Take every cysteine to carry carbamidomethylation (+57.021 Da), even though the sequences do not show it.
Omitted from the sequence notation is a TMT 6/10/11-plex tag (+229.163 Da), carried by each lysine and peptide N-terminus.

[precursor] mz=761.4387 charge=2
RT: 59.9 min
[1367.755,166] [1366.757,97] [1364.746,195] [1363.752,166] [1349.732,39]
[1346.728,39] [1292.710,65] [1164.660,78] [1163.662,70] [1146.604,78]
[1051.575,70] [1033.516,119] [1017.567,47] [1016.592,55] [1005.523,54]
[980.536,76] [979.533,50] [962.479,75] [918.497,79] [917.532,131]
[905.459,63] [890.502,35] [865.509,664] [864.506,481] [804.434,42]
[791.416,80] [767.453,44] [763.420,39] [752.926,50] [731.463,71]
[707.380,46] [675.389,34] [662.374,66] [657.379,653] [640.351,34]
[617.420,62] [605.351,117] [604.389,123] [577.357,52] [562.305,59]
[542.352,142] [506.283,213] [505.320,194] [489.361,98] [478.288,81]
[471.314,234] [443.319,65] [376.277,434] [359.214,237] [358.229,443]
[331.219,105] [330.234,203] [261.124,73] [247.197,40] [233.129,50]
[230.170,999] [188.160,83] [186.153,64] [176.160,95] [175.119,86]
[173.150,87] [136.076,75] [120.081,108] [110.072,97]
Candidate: EFVGENGAIK
Assignment confidence: high
Theoretical neutral mass: 1520.8604 Da | Explained intensity: 40% | Measured neutral mass: 1520.863 Da | Residues the ladder does not order: none
Fragment assignments:
120.08,F immonium
230.17,whole tag
331.22,a_1+
359.21,b_1+
376.28,y_1+
478.29,a_2+
489.36,y_2+
506.28,b_2+
577.36,a_3+
605.35,b_3+
617.42,y_4+
662.37,b_4+
731.46,y_5+
752.93,p-NH3++
763.42,a_5+
791.42,b_5+
905.46,b_6+
917.53,y_7+
962.48,b_7+
1005.52,a_8+
1016.59,y_8+
1033.52,b_8+
1146.60,b_9+
1163.66,y_9+
1164.66,y_9+ isotope

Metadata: Sample species: Drosophila melanogaster. Conditions of this sample: extract: iPOND streptavidin pull-down of EdU-labelled nascent chromatin; multiplexed conditions: EdU pulse and thymidine chase replicates. The peptides come from proteins digested with trypsin. MS/MS fragmentation: HCD.